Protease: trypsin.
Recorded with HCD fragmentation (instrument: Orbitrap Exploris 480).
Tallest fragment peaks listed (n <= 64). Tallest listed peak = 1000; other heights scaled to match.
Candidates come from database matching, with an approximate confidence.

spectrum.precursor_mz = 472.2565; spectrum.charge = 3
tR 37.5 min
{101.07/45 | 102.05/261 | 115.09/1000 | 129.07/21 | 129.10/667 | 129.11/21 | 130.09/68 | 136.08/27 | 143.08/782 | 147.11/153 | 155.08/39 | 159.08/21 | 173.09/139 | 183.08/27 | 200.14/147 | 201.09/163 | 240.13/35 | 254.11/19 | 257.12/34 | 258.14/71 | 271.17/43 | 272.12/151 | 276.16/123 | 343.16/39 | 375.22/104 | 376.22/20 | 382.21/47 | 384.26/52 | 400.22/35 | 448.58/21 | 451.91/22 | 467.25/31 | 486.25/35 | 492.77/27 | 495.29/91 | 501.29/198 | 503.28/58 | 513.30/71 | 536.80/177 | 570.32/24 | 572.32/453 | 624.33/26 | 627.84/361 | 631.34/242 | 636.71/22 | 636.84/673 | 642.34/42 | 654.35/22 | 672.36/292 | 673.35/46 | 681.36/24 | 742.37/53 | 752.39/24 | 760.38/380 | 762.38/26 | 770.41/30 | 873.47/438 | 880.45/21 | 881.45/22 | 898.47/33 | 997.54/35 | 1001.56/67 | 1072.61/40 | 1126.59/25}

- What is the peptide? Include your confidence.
  1) AAEAAKIEGAQVEK | confident

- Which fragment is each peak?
  147.11 (y1); 276.16 (y2); 375.22 (y3); 503.28 (y4); 631.34 (y6); 760.38 (y7); 873.47 (y8); 1001.56 (y9); 501.29 (y9²⁺); 536.80 (y10²⁺); 572.32 (y11²⁺); 636.84 (y12²⁺); 672.36 (y13²⁺); 448.58 (y13³⁺); 143.08 (b2); 272.12 (b3); 343.16 (b4); 129.10 (y1-H2O); 130.09 (y1-NH3); 258.14 (y2-H2O); 486.25 (y4-NH3); 742.37 (y7-H2O); 492.77 (y9-NH3²⁺); 627.84 (y12-H2O²⁺); 254.11 (b3-H2O); 115.09 (a2); 129.07 (int. GA); 173.09 (int. AE-CO); 183.08 (int. AE-H2O); 200.14 (int. AK); 201.09 (int. AE); 257.12 (int. GAQ); 271.17 (int. AAK); 384.26 (int. AAKI); 400.22 (int. EAAK); 101.07 (imm. Q); 102.05 (imm. E)